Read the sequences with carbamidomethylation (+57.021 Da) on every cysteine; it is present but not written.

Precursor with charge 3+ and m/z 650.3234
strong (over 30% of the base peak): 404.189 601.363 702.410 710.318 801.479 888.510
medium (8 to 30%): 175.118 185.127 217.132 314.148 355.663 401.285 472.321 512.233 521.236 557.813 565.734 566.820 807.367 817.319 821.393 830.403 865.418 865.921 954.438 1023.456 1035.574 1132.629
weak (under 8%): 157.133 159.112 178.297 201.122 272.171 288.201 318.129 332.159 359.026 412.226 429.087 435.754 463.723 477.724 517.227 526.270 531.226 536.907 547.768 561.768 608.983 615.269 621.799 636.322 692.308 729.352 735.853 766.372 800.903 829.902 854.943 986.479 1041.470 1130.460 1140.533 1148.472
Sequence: unknown

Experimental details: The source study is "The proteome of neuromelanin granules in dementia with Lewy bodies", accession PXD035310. Source organism: Homo sapiens. The enzyme used for digestion was trypsin. Data were collected with HCD fragmentation on Orbitrap Fusion Lumos.